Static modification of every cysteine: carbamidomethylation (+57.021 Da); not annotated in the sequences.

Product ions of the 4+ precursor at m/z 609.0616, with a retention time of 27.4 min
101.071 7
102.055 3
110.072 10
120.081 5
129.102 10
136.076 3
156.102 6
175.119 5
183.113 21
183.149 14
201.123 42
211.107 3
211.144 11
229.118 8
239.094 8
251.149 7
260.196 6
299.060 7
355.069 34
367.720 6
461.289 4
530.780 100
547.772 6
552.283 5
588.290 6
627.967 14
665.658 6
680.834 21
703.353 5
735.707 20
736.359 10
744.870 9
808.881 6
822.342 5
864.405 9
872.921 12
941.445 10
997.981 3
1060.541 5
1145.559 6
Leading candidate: EVPLLHQQQGQDPLERENFR (0.99)
Mods: none
Calculated mass: 2432.2197 Da
Precursor mass error: -1.0 ppm
Share of listed intensity explained: 73%
Source protein: Stabilizer of axonemal microtubules 4 (SAXO4, Q7Z5V6)
Measured neutral mass: 2432.217 Da
Residues the ladder does not order: E1-V2, G10-Q11, P13-F19
Fragment annotation: y8²⁺ (530.780); a2 (201.123); y11²⁺ (680.834); y18³⁺ (735.707); y15³⁺ (627.967); internal PL-CO (183.149); y14²⁺ (872.921); internal PL (211.144); y12-NH3²⁺ (736.359); y15²⁺ (941.445); imm. H (110.072); y14-NH3²⁺ (864.405); y12²⁺ (744.870); b2 (229.118); internal LH (251.149); imm. Q (101.071); y9²⁺ (588.290); y16³⁺ (665.658); y13²⁺ (808.881); imm. F (120.081); y17³⁺ (703.353); y8 (1060.541); y1 (175.119); a1 (102.055); y16²⁺ (997.981); b2-H2O (211.107)

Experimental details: Sample species: Homo sapiens. Sample conditions: material: ejaculated spermatozoa. Protease for the digest: trypsin. For these spectra the fragmentation method was HCD.